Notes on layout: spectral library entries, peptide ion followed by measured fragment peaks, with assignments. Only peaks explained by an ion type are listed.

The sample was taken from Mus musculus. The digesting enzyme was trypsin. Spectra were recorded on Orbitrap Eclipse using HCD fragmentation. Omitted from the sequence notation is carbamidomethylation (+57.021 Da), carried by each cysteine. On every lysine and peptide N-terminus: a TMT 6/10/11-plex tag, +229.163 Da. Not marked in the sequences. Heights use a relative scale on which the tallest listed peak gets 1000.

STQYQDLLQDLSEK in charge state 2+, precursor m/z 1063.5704
136.076, 98 immonium Y
230.113, 42 int. TQ
230.170, 1000 tag ion
244.093, 50 int. QD
289.207, 80 a(1)
317.202, 147 b(1)
357.177, 59 int. QDL
376.276, 353 y(1)
390.255, 78 a(2)
400.239, 32 b(2)-18
407.156, 50 int. YQD
418.250, 134 b(2)
505.318, 85 y(2)
518.313, 102 a(3)
528.298, 27 b(3)-18
546.308, 215 b(3)
592.350, 123 y(3)
681.376, 84 a(4)
705.434, 153 y(4)
709.372, 91 b(4)
809.434, 32 a(5)
820.461, 51 y(5)
837.429, 64 b(5)
935.434, 36 b(6)-17
948.519, 50 y(6)
952.456, 319 b(6)
1037.544, 29 a(7)
1061.603, 28 y(7)
1065.540, 81 b(7)
1066.542, 85 b(7) M+1
1174.686, 27 y(8)
1178.623, 42 b(8)
1179.627, 47 b(8) M+1
1421.706, 30 b(10)
Certainty: near certain

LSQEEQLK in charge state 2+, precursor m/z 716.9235
216.098, 52 int. SQ
230.170, 1000 tag ion
240.098, 17 int. QE-18
258.108, 23 int. QE
315.259, 221 a(1)
343.254, 210 b(1)
345.140, 38 int. SQE
369.140, 19 int. QEE-18
376.276, 279 y(1)
387.151, 18 int. QEE
402.291, 42 a(2)
412.276, 21 b(2)-18
430.286, 141 b(2)
474.183, 18 int. SQEE
489.360, 100 y(2)
530.350, 65 a(3)
540.334, 29 b(3)-18
558.345, 113 b(3)
600.392, 29 y(3)-17
617.418, 62 y(3)
659.392, 98 a(4)
687.388, 178 b(4)
728.450, 15 y(4)-18
746.457, 63 y(4)
788.435, 62 a(5)
816.430, 126 b(5)
875.501, 45 y(5)
916.493, 59 a(6)
944.488, 112 b(6)
1003.558, 21 y(6)
1029.572, 23 a(7)
1057.570, 39 b(7)
1090.591, 74 y(7)
Certainty: near certain

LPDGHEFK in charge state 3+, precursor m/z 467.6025
110.071, 1000 immonium H
120.081, 40 immonium F
167.093, 105 int. GH-28
195.088, 128 int. GH
213.087, 27 int. PD
230.170, 632 tag ion
239.114, 31 int. HE-28
249.098, 23 int. HE-18
267.109, 30 int. HE
270.109, 28 int. PDG
306.120, 13 int. GHE-18
315.259, 271 a(1)
324.130, 39 int. GHE
343.254, 616 b(1)
359.249, 11 y(1)-17
375.211, 57 b(5)(2+)
376.276, 341 y(1)
395.227, 28 y(4)(2+)
407.167, 21 int. PDGH
439.732, 22 b(6)(2+)
440.307, 17 b(2)
520.772, 12 y(7)-18(2+)
523.344, 510 y(2)
536.210, 20 int. PDGHE
555.334, 573 b(3)
584.361, 28 a(4)
612.355, 725 b(4)
634.376, 106 y(3)-18
652.387, 344 y(3)
721.419, 29 a(5)
749.414, 22 b(5)
Certainty: near certain